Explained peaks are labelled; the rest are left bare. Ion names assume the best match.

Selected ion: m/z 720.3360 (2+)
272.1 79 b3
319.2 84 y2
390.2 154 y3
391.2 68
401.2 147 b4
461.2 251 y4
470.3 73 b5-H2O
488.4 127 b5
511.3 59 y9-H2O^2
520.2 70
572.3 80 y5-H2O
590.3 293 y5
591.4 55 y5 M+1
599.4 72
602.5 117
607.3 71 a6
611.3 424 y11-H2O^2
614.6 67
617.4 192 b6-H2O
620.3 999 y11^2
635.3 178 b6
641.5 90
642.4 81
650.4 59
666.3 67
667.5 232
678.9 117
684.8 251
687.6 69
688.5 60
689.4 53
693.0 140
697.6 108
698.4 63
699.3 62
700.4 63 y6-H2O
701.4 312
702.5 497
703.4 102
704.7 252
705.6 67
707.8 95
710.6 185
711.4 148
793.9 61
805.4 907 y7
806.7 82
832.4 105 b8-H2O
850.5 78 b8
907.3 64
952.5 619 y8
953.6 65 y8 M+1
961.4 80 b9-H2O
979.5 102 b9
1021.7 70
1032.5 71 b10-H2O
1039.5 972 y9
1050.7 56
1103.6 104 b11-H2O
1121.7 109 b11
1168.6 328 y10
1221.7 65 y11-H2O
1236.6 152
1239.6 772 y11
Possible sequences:
1) TVAESFSQEAAD(+57.02)K	60%
2) TVAESFSQEAADK(+57.02)	15%
Precursor neutral mass: 1438.657 Da

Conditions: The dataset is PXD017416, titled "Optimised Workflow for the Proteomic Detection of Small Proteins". The sample analysed here came from Bacillus subtilis subsp. subtilis str. 168. Proteolysis was carried out with trypsin. Precursor fragmentation: CID. Fragment m/z values are accurate only to about 0.5.